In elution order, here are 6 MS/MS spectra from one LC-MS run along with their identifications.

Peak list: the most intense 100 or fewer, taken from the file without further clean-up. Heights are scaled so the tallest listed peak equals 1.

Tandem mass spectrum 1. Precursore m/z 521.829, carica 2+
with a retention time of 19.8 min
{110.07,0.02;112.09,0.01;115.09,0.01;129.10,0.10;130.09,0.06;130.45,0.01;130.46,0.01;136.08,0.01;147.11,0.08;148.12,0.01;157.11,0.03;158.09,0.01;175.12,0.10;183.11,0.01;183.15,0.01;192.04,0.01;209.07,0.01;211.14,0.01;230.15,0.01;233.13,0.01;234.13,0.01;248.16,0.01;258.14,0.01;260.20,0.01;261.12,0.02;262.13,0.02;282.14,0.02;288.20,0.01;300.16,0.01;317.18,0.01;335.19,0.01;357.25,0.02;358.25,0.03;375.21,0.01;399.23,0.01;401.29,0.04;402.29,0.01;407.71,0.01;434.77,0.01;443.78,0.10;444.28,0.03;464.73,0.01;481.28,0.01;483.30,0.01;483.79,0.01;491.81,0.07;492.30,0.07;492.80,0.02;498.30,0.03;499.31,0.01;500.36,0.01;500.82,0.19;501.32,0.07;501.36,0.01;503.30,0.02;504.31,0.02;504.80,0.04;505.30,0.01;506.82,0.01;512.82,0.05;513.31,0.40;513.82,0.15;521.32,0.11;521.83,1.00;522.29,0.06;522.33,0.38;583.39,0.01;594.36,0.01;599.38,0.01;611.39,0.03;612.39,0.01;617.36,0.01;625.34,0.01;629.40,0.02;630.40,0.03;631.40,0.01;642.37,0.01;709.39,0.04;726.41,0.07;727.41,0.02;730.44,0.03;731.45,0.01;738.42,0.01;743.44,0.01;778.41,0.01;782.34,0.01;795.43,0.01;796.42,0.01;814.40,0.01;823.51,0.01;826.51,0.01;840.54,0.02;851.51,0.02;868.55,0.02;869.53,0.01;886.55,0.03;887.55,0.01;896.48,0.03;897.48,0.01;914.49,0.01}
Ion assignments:
* 112.09 = imm. R-NH3
* 157.11 = y1-H2O+
* 158.09 = y1-NH3+
* 175.12 = y1+
* 248.16 = b4-H2O++
* 288.20 = y2+
* 401.29 = y3+
* 402.29 = y3+ isotope
* 434.77 = b7++
* 443.78 = y7++
* 444.28 = y7++ isotope
* 512.82 = p-H2O++
* 513.31 = p-NH3++
* 513.82 = p-NH3++ isotope
* 521.83 = p++
* 522.33 = p++ isotope
* 617.36 = y5+
* 625.34 = b5-NH3+
* 642.37 = b5+
* 730.44 = y6+
* 731.45 = y6+ isotope
* 738.42 = b6-NH3+
* 851.51 = b7-NH3+
* 869.53 = y7-NH3+
* 886.55 = y7+
* 887.55 = y7+ isotope
Likeliest peptide: RRLSELLR [99%]
Mods: none
Formula: C44H83N17O12
Intensity explained: 59%
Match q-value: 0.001

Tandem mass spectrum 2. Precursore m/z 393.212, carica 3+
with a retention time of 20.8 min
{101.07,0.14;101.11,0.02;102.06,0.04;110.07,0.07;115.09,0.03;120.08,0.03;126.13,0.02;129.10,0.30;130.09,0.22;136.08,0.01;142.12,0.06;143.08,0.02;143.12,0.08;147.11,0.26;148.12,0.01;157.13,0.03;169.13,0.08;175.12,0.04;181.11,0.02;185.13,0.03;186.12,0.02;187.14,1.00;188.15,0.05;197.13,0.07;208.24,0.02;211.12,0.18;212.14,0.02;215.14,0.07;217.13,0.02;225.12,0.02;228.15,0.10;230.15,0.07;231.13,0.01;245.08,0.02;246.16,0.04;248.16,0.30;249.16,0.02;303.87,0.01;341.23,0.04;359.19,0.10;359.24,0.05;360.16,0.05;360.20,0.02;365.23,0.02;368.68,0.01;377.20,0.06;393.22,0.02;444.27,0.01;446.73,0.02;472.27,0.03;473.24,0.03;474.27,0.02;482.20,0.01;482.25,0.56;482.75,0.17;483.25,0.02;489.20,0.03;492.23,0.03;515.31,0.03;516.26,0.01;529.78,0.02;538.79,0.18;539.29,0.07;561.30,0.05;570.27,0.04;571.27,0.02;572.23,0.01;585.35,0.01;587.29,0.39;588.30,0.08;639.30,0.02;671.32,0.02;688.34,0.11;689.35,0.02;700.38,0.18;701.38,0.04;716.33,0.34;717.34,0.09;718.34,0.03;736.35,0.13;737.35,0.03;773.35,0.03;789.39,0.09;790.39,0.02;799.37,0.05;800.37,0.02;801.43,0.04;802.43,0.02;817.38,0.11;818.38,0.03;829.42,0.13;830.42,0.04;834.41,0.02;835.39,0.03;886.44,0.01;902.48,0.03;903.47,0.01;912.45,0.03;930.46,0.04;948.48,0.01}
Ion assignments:
* 101.11 = imm. K
* 102.06 = imm. E
* 120.08 = imm. F
* 129.10 = y1-H2O+
* 130.09 = y1-NH3+
* 147.11 = y1+
* 148.12 = y1+ isotope
* 157.13 = internal-LA-CO
* 185.13 = internal-LA
* 187.14 = a2+
* 188.15 = a2+ isotope
* 197.13 = b2-H2O+
* 215.14 = b2+
* 228.15 = internal-AR
* 230.15 = y2-H2O+
* 231.13 = y2-NH3+
* 245.08 = internal-DE
* 248.16 = y2+
* 249.16 = y2+ isotope
* 341.23 = internal-LAR
* 359.19 = y3-H2O+
* 360.16 = internal-PFD
* 360.20 = y3-H2O+ isotope
* 368.68 = y6++
* 377.20 = y3+
* 446.73 = y7++
* 472.27 = internal-ARPF
* 473.24 = y8-H2O++
* 482.25 = y8++
* 482.75 = y8++ isotope
* 483.25 = y8++ 2nd isotope
* 489.20 = internal-PFDE
* 492.23 = y4+
* 516.26 = b9++
* 529.78 = y9-H2O++
* 538.79 = y9++
* 539.29 = y9++ isotope
* 639.30 = y5+
* 736.35 = y6+
* 737.35 = y6+ isotope
* 801.43 = b7+
* 802.43 = b7+ isotope
* 902.48 = a8+
* 912.45 = b8-H2O+
* 930.46 = b8+
Likeliest peptide: TLARPFDETK [99%]
Mods: none
Formula: C52H84N14O17
Intensity explained: 59%
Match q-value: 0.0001

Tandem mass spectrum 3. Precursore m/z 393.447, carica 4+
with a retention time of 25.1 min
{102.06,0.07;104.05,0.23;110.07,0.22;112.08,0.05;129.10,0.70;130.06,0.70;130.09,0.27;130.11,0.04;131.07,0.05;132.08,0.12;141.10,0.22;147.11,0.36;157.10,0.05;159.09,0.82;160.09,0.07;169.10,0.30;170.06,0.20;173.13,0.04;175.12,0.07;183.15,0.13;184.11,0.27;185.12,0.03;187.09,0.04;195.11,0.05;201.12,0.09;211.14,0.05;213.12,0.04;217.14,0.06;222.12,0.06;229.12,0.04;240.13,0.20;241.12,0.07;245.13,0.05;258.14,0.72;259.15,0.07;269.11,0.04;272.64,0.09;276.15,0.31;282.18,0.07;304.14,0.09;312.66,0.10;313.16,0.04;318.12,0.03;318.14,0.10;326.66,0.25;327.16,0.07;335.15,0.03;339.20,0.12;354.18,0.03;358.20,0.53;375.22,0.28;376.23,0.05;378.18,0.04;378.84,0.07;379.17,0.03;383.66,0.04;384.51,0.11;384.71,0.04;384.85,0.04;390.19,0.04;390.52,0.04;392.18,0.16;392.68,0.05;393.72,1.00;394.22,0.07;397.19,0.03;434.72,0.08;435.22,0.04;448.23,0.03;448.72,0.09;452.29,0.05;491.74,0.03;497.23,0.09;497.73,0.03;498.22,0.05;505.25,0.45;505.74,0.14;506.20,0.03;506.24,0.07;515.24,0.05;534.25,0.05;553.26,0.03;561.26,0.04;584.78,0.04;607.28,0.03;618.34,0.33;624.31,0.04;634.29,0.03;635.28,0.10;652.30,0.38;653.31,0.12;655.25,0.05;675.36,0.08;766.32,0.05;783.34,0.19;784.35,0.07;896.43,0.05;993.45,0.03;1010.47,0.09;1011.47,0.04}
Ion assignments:
* 102.06 = imm. E
* 104.05 = imm. M
* 110.07 = imm. H
* 129.10 = y1-H2O+
* 130.09 = y1-NH3+
* 130.11 = y1-H2O+ isotope
* 147.11 = y1+
* 159.09 = imm. W
* 160.09 = imm. W isotope
* 201.12 = internal-VE-CO
* 217.14 = internal-MI-CO
* 229.12 = internal-VE
* 240.13 = b2-H2O+
* 241.12 = b2-NH3+
* 245.13 = internal-MI
* 258.14 = b2+
* 259.15 = b2+ isotope
* 269.11 = internal-HM
* 272.64 = y4-NH3++
* 276.15 = y2+
* 318.14 = b5-NH3++
* 326.66 = b5++
* 327.16 = b5++ isotope
* 358.20 = y3-NH3+
* 375.22 = y3+
* 376.23 = y3+ isotope
* 383.66 = b6-NH3++
* 448.72 = b7++
* 498.22 = b4-NH3+
* 505.74 = b8++
* 506.24 = b8++ isotope
* 515.24 = b4+
* 584.78 = y9-NH3++
* 624.31 = a5+
* 634.29 = b5-H2O+
* 635.28 = b5-NH3+
* 652.30 = b5+
* 653.31 = b5+ isotope
* 766.32 = b6-NH3+
* 783.34 = b6+
* 784.35 = b6+ isotope
* 896.43 = b7+
* 993.45 = b8-NH3+
* 1010.47 = b8+
* 1011.47 = b8+ isotope
Likeliest peptide: KEQEHMINWVEK [99%]
Mods: none
Formula: C69H107N19O21S
Intensity explained: 55%
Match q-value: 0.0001

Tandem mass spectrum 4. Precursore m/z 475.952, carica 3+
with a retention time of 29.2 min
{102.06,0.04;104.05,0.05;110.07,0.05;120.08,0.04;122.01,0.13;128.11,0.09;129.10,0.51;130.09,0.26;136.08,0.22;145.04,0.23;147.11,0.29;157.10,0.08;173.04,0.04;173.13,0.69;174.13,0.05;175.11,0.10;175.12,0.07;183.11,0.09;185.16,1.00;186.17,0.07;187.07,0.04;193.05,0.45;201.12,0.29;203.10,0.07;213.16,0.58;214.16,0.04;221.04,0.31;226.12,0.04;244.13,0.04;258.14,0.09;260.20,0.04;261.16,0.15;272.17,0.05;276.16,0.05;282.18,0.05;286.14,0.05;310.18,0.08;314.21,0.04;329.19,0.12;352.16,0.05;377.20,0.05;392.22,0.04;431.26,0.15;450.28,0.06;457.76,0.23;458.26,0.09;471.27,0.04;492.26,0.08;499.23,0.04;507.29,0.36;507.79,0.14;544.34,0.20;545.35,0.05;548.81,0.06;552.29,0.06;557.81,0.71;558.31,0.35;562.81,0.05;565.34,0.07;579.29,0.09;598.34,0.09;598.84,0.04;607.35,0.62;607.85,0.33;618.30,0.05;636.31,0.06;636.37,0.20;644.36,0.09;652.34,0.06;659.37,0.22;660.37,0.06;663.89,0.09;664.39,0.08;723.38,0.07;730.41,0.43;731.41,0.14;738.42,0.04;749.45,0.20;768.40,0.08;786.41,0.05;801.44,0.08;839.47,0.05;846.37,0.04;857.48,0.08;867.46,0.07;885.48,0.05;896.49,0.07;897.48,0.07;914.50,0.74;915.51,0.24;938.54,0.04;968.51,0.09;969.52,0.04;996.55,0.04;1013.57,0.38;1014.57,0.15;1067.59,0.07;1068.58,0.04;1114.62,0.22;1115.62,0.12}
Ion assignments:
* 102.06 = imm. E
* 129.10 = y1-H2O+
* 130.09 = y1-NH3+
* 147.11 = y1+
* 157.10 = internal-VG
* 173.13 = internal-VT-CO
* 174.13 = internal-VT-CO isotope
* 183.11 = internal-VT-H2O
* 185.16 = a2+
* 186.17 = a2+ isotope
* 201.12 = internal-VT
* 213.16 = b2+
* 214.16 = b2+ isotope
* 258.14 = y2-H2O+
* 276.16 = y2+
* 314.21 = internal-LVT
* 377.20 = y3+
* 392.22 = y7-NH3++
* 457.76 = y9++
* 458.26 = y9++ isotope
* 507.29 = y10++
* 507.79 = y10++ isotope
* 548.81 = y11-H2O++
* 557.81 = y11++
* 558.31 = y11++ isotope
* 598.34 = y12-H2O++
* 598.84 = y12-H2O++ isotope
* 607.35 = y12++
* 607.85 = y12++ isotope
* 644.36 = y6+
* 663.89 = y13++
* 664.39 = y13++ isotope
* 839.47 = y8-H2O+
* 857.48 = y8+
* 896.49 = y9-H2O+
* 897.48 = y9-NH3+
* 914.50 = y9+
* 915.51 = y9+ isotope
* 996.55 = y10-NH3+
* 1013.57 = y10+
* 1014.57 = y10+ isotope
* 1114.62 = y11+
* 1115.62 = y11+ isotope
Likeliest peptide: VLVTVGGRPGLTEK [99%]
Mods: none
Formula: C63H112N18O19
Intensity explained: 63%
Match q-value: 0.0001

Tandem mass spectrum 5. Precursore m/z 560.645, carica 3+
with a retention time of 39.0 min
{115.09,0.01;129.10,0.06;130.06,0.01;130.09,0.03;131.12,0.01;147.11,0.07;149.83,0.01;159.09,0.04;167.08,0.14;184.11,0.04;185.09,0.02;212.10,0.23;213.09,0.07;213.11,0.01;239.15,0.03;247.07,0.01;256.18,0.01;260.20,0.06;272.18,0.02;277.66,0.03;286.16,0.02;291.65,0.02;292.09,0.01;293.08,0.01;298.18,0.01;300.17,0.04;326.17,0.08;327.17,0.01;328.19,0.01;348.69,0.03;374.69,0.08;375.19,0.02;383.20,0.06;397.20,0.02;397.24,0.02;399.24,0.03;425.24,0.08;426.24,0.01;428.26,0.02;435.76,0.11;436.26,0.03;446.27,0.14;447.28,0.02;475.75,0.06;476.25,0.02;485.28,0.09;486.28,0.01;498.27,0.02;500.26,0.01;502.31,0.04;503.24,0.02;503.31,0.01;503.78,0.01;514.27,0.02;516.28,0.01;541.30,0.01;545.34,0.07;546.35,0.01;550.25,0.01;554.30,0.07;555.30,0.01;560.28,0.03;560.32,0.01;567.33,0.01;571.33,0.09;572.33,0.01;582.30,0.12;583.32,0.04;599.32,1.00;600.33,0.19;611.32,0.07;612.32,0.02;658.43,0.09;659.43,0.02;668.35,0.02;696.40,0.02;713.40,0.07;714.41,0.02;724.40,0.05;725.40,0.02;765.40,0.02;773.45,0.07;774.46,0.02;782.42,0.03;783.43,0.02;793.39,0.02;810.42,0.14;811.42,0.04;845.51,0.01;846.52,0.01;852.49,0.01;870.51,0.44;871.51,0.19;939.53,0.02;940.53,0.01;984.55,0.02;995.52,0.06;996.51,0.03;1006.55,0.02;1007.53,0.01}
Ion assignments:
* 129.10 = y1-H2O+
* 130.09 = y1-NH3+
* 147.11 = y1+
* 159.09 = imm. W
* 184.11 = internal-NP-CO
* 185.09 = internal-PD-CO
* 212.10 = internal-NP
* 213.09 = internal-PD
* 213.11 = internal-NP isotope
* 239.15 = b2-NH3+
* 256.18 = b2+
* 260.20 = y2+
* 286.16 = internal-VW
* 291.65 = b6-NH3++
* 300.17 = b6++
* 326.17 = internal-PDI
* 327.17 = internal-PDI isotope
* 328.19 = internal-DIV
* 348.69 = b7++
* 397.20 = b8-NH3++
* 399.24 = internal-IVW
* 425.24 = internal-PDIV
* 426.24 = internal-PDIV isotope
* 428.26 = b4+
* 435.76 = y7++
* 436.26 = y7++ isotope
* 446.27 = y3+
* 447.28 = y3+ isotope
* 485.28 = b5+
* 486.28 = b5+ isotope
* 503.24 = b10-NH3++
* 514.27 = internal-DIVW
* 541.30 = y9++
* 545.34 = y4+
* 546.35 = y4+ isotope
* 571.33 = a6+
* 572.33 = a6+ isotope
* 582.30 = b6-NH3+
* 599.32 = b6+
* 600.33 = b6+ isotope
* 611.32 = internal-PDIVW
* 612.32 = internal-PDIVW isotope
* 658.43 = y5+
* 659.43 = y5+ isotope
* 724.40 = internal-PDIVWL
* 725.40 = internal-PDIVWL isotope
* 773.45 = y6+
* 774.46 = y6+ isotope
* 782.42 = y14-NH3++
* 793.39 = b8-NH3+
* 810.42 = b8+
* 811.42 = b8+ isotope
* 852.49 = y7-H2O+
* 870.51 = y7+
* 871.51 = y7+ isotope
* 984.55 = y8+
Likeliest peptide: VRATGNPNPDIVWLK [99%]
Mods: none
Formula: C76H122N22O21
Intensity explained: 79%
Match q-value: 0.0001

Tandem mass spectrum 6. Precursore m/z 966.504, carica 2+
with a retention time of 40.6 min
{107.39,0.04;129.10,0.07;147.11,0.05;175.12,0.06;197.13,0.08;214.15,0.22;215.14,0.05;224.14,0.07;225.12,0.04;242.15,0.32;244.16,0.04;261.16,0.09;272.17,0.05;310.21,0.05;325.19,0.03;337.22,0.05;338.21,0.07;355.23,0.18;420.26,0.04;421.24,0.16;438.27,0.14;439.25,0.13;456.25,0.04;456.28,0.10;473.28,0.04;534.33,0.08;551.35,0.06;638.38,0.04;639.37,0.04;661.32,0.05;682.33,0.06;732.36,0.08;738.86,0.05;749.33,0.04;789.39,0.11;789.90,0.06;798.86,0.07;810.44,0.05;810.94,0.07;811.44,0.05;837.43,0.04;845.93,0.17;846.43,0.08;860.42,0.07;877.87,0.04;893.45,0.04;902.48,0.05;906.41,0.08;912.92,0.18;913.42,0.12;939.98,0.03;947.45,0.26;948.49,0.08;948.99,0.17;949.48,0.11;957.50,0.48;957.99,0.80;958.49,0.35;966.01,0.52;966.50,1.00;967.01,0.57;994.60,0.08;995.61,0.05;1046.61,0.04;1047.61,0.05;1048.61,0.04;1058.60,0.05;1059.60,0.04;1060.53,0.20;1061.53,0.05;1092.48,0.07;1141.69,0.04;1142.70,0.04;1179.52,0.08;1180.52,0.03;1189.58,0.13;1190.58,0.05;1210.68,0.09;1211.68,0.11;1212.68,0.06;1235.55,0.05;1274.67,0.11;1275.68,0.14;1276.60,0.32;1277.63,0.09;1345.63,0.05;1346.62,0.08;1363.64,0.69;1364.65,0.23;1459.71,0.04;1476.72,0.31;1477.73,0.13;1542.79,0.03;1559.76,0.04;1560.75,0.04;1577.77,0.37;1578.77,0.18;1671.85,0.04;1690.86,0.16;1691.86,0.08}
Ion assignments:
* 129.10 = y1-H2O+
* 147.11 = y1+
* 197.13 = internal-LT-H2O
* 214.15 = a2+
* 215.14 = internal-LT
* 224.14 = b2-H2O+
* 225.12 = b2-NH3+
* 242.15 = b2+
* 261.16 = y2+
* 337.22 = b3-H2O+
* 338.21 = b3-NH3+
* 355.23 = b3+
* 438.27 = b4-H2O+
* 439.25 = b4-NH3+
* 456.28 = b4+
* 551.35 = b5-H2O+
* 638.38 = b6-H2O+
* 639.37 = b6-NH3+
* 661.32 = y5+
* 682.33 = y12++
* 732.36 = y6+
* 738.86 = y13++
* 789.39 = y14++
* 789.90 = y14++ isotope
* 845.93 = y15++
* 846.43 = y15++ isotope
* 860.42 = y7+
* 893.45 = b16++
* 902.48 = y16++
* 947.45 = y8+
* 957.50 = p-H2O++
* 957.99 = p-NH3++
* 958.49 = p-NH3++ isotope
* 966.50 = p++
* 967.01 = p++ isotope
* 1060.53 = y9+
* 1061.53 = y9+ isotope
* 1189.58 = y10+
* 1190.58 = y10+ isotope
* 1276.60 = y11+
* 1345.63 = y12-H2O+
* 1346.62 = y12-NH3+
* 1363.64 = y12+
* 1364.65 = y12+ isotope
* 1459.71 = y13-NH3+
* 1476.72 = y13+
* 1477.73 = y13+ isotope
* 1559.76 = y14-H2O+
* 1560.75 = y14-NH3+
* 1577.77 = y14+
* 1578.77 = y14+ isotope
* 1671.85 = b15+
* 1690.86 = y15+
* 1691.86 = y15+ isotope
Likeliest peptide: QLLTLSSELSQARDENK [99%]
Mods: none
Formula: C80H138N24O31
Intensity explained: 72%
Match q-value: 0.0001

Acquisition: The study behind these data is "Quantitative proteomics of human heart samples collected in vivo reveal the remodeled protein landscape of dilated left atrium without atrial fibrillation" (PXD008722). Biological source: Homo sapiens. Sample details: material: right atrium biopsy; clinical group: mitral valve regurgitation; fraction: 2. Proteins were cut into peptides with trypsin. Note that the data were acquired on Q Exactive with HCD fragmentation.